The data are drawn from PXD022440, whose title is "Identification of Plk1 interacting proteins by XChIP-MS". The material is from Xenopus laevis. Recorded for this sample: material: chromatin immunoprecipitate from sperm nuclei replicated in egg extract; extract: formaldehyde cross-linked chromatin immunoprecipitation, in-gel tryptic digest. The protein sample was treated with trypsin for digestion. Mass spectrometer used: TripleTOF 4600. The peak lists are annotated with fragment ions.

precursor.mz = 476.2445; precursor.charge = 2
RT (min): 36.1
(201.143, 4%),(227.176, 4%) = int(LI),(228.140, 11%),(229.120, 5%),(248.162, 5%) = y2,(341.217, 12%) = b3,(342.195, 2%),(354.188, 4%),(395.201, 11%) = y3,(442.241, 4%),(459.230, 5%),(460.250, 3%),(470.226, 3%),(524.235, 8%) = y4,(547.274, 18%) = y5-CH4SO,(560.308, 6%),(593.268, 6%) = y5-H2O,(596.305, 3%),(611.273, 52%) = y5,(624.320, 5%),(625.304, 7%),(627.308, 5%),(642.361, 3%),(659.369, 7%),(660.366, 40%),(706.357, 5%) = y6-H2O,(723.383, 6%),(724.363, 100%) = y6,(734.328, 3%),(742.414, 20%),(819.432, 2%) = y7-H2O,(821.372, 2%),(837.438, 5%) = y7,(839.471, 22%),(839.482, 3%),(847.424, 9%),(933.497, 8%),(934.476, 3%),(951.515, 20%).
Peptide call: NLISEM[Oxidation]TK
Confidence: firm, 99%
Next best: -
Modified residues: oxidation on M6
Chemical formula: C39H70N10O15S
Precursor error: +0.2 ppm
Backbone bonds with an ion: 6 of 7
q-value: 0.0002